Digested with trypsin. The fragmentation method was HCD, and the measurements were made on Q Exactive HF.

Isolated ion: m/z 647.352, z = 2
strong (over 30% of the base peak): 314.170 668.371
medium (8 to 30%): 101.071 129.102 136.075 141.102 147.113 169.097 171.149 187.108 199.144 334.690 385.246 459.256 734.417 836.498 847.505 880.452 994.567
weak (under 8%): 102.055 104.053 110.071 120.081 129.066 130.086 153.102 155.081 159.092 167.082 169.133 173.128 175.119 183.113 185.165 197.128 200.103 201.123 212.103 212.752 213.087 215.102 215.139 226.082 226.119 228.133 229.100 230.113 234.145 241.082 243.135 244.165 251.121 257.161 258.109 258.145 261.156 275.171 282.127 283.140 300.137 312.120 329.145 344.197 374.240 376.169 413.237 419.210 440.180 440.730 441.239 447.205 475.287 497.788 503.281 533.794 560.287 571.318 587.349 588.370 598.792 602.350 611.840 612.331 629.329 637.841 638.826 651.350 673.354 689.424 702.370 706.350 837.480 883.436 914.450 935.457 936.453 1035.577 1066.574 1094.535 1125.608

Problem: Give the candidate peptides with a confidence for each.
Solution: APMFIFKPQSK (confidence 99%)

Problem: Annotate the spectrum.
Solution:
m/z 147.113: y1
m/z 234.145: y2
m/z 459.256: y4
m/z 587.349: y5
m/z 734.417: y6
m/z 847.505: y7
m/z 994.567: y8
m/z 497.788: y8^2
m/z 1125.608: y9
m/z 611.840: y10^2
m/z 169.097: b2
m/z 300.137: b3
m/z 447.205: b4
m/z 560.287: b5
m/z 129.102: y1-18
m/z 130.086: y1-17
m/z 441.239: y4-18
m/z 282.127: b3-18
m/z 141.102: a2
m/z 419.210: a4
m/z 376.169: internal PMF
m/z 101.071: imm. Q
m/z 104.053: imm. M
m/z 120.081: imm. F
Probably mixed in: VVDVPDPPEAVR (2+), giving y1 175.119, b2 199.144, b3 314.170, b4 413.237, y5 571.318, y6 668.371, y8 880.452